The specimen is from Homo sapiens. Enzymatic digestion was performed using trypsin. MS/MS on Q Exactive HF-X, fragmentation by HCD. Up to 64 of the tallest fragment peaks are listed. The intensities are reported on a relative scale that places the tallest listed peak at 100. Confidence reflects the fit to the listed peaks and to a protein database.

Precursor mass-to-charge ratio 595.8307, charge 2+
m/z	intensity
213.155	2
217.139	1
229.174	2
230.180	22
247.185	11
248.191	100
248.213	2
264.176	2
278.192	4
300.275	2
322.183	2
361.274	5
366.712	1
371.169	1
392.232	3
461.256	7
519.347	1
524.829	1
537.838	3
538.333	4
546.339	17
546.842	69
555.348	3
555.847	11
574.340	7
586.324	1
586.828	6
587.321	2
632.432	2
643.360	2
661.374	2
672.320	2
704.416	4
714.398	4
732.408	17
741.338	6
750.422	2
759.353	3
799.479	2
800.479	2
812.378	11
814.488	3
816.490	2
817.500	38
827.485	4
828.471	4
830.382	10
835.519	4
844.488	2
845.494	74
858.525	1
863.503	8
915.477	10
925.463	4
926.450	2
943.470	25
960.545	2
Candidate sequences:
1. R(+6)TQS(ph)LSALPK(+4) (prob. 0.99)
PTMs: a heavy SILAC label on R1, phosphorylation on S4 and a SILAC label on K10
Theoretical neutral mass: 1189.6465 Da
Share of listed intensity explained: 72%
Bond coverage: 7 of 9
From protein: Protein capicua homolog (CIC, Q96RK0)
Location: 1079-1088
Taxon: Homo sapiens
Neutral mass: 1189.647 Da
Residues whose order the peaks leave open: R1-T2, P9-K10
Interpreted peaks:
230.180  y2-18
248.191  y2
264.176  b2
361.274  y3
366.712  b7-98^2
371.169  b6-18^2
392.232  b3
461.256  b4-98
519.347  y5
546.842  parent-98^2
574.340  b5-98
586.828  parent-18^2
587.321  parent-17^2
632.432  y6
661.374  b6-98
672.320  b5
732.408  b7-98
741.338  b6-18
759.353  b6
812.378  b7-18
830.382  b7
845.494  b8-98
915.477  a8
925.463  b8-18
926.450  b8-17
943.470  b8